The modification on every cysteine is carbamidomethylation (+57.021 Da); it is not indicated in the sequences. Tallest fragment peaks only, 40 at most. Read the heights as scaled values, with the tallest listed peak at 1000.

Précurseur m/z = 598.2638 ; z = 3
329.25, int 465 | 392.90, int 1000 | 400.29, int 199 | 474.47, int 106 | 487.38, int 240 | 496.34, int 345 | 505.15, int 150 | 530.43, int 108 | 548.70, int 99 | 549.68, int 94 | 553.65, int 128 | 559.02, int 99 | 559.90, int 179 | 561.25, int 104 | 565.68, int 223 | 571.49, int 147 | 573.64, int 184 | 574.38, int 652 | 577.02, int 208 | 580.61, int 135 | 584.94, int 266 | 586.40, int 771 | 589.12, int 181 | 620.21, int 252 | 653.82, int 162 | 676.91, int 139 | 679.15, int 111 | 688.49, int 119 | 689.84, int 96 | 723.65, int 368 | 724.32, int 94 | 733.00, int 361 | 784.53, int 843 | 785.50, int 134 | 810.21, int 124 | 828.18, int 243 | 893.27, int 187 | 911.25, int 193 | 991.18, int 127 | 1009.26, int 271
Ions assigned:
- y8^2+, 392.90
- y8, 784.53
- y6, 574.38
- y3, 329.25
- b15^2+, 733.00
- b10-H2O^2+, 496.34
- b10, 1009.26
- y5, 487.38
- precursor-H3PO4^3+, 565.68
- y4, 400.29
- b13^2+, 653.82
- b10^2+ or b11-H3PO4^2+, 505.15
- y14^2+, 676.91
- y8 M+1, 785.50
- b17^2+, 810.21
- b14-H2O^2+, 688.49
- y9^2+, 474.47
- y11^2+ or b12-H3PO4^2+, 561.25
Suggested sequence: SS(ph)SVGSSSSYPISSAGPR
Certainty: 0.30
Runners-up: SSS(ph)VGSSSSYPISSAGPR 0.25; S(ph)SSVGSSSSYPISSAGPR 0.15; SSSVGS(ph)SSSYPISSAGPR 0.15; none of these 0.15
Same sequence; the site is what is uncertain.
From protein: Plectin (Plec, Q9QXS1) | Taxon: Mus musculus

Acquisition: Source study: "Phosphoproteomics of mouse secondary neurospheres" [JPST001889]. The sample was obtained from Mus musculus. Sample details: material: secondary neurospheres (neural stem cells). The protease used was trypsin. Acquired on LTQ Orbitrap. Expect fragment mass errors of up to 0.5 m/z.